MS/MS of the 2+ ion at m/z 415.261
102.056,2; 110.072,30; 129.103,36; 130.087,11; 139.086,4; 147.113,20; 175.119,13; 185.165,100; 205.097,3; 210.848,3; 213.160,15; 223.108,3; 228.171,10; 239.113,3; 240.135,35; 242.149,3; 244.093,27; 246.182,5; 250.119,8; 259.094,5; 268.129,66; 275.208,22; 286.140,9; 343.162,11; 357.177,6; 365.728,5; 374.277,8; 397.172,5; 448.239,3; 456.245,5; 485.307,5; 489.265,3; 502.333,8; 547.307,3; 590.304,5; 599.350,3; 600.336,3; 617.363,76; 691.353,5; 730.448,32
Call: VIDQVKK, confident, 99%
Mods: none; Elemental formula: C37H68N10O11; Calculated monoisotopic mass: 828.5069 Da; Bonds covered: 6 of 6; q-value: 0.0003; Protein: NADH dehydrogenase (ahpF, P42974); Neutral mass: 828.507 Da; Order not shown by the fragments: none
Assignments:
102.056,2 [unknown]; 110.072,30 [unknown]; 129.103,36 [y1-H2O]; 130.087,11 [y1-NH3]; 139.086,4 [unknown]; 147.113,20 [y1]; 175.119,13 [unknown]; 185.165,100 [a2]; 205.097,3 [unknown]; 210.848,3 [unknown]; 213.160,15 [b2]; 223.108,3 [unknown]; 228.171,10 [internal VK]; 239.113,3 [unknown]; 240.135,35 [unknown]; 242.149,3 [unknown]; 244.093,27 [internal DQ]; 246.182,5 [unknown]; 250.119,8 [unknown]; 259.094,5 [unknown]; 268.129,66 [unknown]; 275.208,22 [y2]; 286.140,9 [unknown]; 343.162,11 [internal DQV]; 357.177,6 [internal IDQ]; 365.728,5 [y6^2]; 374.277,8 [y3]; 397.172,5 [unknown]; 448.239,3 [unknown]; 456.245,5 [b4]; 485.307,5 [y4-NH3]; 489.265,3 [unknown]; 502.333,8 [y4]; 547.307,3 [unknown]; 590.304,5 [unknown]; 599.350,3 [y5-H2O]; 600.336,3 [y5-NH3]; 617.363,76 [y5]; 691.353,5 [unknown]; 730.448,32 [y6]

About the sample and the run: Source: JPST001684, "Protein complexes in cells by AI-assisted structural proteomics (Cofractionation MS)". The sample is from Bacillus subtilis subsp. subtilis str. 168. The protease used was trypsin. Spectra from Q Exactive.